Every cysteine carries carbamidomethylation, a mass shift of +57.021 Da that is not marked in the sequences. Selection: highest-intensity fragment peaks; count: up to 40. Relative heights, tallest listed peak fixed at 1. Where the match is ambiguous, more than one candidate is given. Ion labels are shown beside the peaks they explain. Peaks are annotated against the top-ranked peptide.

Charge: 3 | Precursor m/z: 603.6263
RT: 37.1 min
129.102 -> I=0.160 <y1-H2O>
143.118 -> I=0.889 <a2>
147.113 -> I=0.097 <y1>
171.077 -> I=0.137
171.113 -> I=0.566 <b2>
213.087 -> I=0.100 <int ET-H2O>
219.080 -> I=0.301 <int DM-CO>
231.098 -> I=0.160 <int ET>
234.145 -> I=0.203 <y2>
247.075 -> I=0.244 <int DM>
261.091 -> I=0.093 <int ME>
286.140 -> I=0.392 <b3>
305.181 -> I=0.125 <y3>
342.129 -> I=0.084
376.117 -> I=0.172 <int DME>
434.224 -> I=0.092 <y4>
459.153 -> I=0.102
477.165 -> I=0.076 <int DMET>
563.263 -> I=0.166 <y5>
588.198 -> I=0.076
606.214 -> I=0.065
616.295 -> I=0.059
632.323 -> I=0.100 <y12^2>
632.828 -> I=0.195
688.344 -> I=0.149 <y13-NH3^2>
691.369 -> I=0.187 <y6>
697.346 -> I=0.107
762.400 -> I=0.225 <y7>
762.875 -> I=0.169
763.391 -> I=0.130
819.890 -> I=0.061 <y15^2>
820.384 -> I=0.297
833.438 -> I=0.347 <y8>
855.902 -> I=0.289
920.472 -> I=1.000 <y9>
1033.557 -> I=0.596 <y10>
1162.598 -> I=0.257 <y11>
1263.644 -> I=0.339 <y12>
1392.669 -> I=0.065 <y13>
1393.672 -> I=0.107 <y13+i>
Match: VADMETELSAAKEEASK
Reliability: 99%
Mods: none
Elemental formula: C74H125N19O31S
Error: +3.4 ppm
Matched intensity: 81%
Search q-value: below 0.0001
Organism: Sordaria macrospora
Precursor neutral mass: 1807.857 Da
Order not fixed by the main ion series: V1-A2

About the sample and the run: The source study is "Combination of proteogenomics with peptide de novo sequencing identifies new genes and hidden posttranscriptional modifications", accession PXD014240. organism=Sordaria macrospora. Sample conditions: strain: R19027 (wild type); genotype: wild type; genome: PRJNA391581; material: mycelium; time: 7 days; medium: BMM liquid medium; method: trypsin digestion, pH 8. Enzyme used for proteolysis: trypsin.